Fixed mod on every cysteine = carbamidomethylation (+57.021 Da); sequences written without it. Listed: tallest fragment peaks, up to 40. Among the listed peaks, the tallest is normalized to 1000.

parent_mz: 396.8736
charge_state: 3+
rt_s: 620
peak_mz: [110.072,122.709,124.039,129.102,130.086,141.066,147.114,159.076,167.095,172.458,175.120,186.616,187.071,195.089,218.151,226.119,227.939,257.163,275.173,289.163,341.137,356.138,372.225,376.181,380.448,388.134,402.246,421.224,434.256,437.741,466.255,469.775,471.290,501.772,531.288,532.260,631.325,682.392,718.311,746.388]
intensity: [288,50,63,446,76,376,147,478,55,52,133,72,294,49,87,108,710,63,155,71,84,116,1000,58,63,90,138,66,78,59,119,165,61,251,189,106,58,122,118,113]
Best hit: GEAGKM[+15.9949]QVPGAK
Confidence: 0.99
PTMs: oxidation on M6
Error: +1.8 ppm
Bonds covered: 9 of 11
Observed mass: 1187.599 Da
Stretches of unproven order: G1-E2, M6-Q7
Peak annotations: y4 (372.225), a2 (159.076), y1-H2O (129.102), b2 (187.071), y10^2 (501.772), y10-CH4SO^2 (469.775), y3 (275.173), y1 (147.114), y7-CH4SO (682.392), y9^2 (466.255), b7 (718.311), y7 (746.388), internal PGA (226.119), y2 (218.151), y9-CH4SO^2 (434.256), y1-NH3 (130.086), y4^2 (186.616), y3-H2O (257.163), y5 (471.290), y8^2 (437.741)

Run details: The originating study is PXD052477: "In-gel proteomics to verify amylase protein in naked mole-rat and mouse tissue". Species listed for the study: Mus musculus and Heterocephalus glaber. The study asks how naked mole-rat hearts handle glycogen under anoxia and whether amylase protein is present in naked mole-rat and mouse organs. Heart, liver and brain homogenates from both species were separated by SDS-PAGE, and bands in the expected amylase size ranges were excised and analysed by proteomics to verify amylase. Recorded for this sample: extract: in-gel tryptic digest. Digestion enzyme: trypsin. Instrument: Orbitrap Exploris 480; fragmentation: HCD.